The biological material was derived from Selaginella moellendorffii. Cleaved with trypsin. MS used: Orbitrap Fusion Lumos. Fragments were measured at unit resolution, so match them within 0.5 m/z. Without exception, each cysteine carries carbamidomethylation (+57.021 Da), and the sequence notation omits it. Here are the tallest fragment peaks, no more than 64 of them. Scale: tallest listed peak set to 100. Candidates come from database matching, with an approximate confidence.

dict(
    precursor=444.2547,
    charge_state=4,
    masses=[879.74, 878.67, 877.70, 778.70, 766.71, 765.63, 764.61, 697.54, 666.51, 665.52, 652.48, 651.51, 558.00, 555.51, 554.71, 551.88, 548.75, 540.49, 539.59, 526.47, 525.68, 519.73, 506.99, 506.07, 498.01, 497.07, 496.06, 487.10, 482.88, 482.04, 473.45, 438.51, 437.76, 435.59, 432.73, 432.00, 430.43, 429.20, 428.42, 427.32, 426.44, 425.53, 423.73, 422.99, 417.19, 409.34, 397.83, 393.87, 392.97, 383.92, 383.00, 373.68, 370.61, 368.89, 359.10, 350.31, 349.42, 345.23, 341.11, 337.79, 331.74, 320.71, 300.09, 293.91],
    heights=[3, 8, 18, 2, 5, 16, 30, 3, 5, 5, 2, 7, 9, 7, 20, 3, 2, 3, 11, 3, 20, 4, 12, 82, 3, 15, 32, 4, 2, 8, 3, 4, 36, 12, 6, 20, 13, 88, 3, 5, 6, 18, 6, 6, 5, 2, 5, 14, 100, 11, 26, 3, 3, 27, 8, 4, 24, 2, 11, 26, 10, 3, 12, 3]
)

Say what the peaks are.
m/z 345.23: y3
m/z 697.54: y7
m/z 349.42: y7++
m/z 392.97: y8++
m/z 506.07: y10++
m/z 337.79: y10+++
m/z 525.68: y15+++
m/z 554.71: y16+++
m/z 665.52: b6
m/z 764.61: b7
m/z 383.00: b7++
m/z 877.70: b8
m/z 496.06: b9++
m/z 539.59: b10++
m/z 300.09: y9+++ or b3
m/z 765.63: b7 isotope
m/z 878.67: b8 isotope

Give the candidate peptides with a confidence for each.
LSVHDLVLLSGGHTIGR, almost certain, 99%